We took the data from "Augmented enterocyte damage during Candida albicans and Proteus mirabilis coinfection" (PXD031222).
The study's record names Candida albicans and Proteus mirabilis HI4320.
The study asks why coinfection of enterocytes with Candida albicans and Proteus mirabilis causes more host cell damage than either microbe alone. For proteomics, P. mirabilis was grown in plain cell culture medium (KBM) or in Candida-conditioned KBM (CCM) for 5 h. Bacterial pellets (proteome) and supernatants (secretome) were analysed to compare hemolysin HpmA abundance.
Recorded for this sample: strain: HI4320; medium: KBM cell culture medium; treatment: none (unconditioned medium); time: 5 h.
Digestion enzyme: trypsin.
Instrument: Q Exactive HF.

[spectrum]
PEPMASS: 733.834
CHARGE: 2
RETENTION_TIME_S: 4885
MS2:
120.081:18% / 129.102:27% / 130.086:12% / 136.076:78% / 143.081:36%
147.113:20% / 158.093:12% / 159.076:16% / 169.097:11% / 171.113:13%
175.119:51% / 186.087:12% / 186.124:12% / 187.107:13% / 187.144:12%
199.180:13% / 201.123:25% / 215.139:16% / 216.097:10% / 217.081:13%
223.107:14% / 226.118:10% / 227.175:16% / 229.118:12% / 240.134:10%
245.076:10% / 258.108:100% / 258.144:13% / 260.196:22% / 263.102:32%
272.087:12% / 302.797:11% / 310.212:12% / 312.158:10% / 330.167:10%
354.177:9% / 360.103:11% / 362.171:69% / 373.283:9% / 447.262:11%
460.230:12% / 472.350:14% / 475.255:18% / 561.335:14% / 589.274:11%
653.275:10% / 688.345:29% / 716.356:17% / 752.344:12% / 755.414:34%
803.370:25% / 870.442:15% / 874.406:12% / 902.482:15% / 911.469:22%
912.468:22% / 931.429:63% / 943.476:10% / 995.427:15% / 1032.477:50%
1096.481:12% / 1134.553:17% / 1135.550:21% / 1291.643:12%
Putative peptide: AADLTGADVEAM[+15.9949]MR
Estimated confidence: weak
Alternatives: AADLTGADVEAMM[+15.9949]R, weak
Protein: Large ribosomal subunit protein uL11 (rplK, B4EYV3) | Observed mass: 1465.653 Da
Marked peaks (best match): 258.108: b3, 931.429: y9-CH4SO, 175.119: y1, 1032.477: y10-CH4SO, 143.081: b2, 688.345: y6-CH4SO, 803.370: y7-CH4SO, 995.427: y9, 158.093: y1-NH3, 874.406: y8-CH4SO, 752.344: y6, 1096.481: y10, 460.230: y4-CH4SO, 589.274: y5-CH4SO, 653.275: y5